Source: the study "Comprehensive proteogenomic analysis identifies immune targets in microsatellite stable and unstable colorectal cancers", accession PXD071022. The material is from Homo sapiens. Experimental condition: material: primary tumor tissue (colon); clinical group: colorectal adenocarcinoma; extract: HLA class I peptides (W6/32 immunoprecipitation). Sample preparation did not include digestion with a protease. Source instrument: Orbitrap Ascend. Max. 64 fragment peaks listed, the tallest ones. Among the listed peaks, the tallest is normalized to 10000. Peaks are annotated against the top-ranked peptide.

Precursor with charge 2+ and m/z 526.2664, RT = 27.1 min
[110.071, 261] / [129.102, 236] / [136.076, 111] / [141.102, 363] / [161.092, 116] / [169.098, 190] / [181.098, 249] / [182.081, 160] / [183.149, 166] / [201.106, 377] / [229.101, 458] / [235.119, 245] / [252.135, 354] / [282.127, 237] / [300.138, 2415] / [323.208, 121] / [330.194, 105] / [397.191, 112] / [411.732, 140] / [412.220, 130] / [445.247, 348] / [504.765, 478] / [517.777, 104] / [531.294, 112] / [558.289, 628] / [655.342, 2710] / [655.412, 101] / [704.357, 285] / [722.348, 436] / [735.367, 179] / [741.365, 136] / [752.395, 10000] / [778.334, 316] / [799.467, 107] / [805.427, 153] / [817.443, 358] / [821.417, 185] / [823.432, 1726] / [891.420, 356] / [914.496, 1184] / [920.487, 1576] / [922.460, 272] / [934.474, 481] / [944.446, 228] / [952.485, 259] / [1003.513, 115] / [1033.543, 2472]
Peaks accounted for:
- 558.289: y5
- 655.342: y6
- 752.395: y7
- 823.432: y8
- 412.220: y8++
- 920.487: y9
- 229.101: b2
- 300.138: b3
- 397.191: b4
- 735.367: y7-NH3
- 805.427: y8-H2O
- 282.127: b3-H2O
- 201.106: a2
- 141.102: int(PA-CO)
- 169.098: int(PA)
- 323.208: int(PPK)
Candidate: MPAPPPKENA
Chance of being right: 99%
Monoisotopic mass: 1050.5168 Da | Precursor mass error: +1.4 ppm | Bonds covered: 5 of 9 | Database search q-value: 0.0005 | Source protein: Eukaryotic translation initiation factor 4B (EIF4B, P23588) | Location: 474-483 | Measured neutral mass: 1050.518 Da
Likely co-fragmented peptide: HPIEATERV [z=2] - b2 235.119, y6 704.357, y7 817.443, y8 914.496, b8 934.474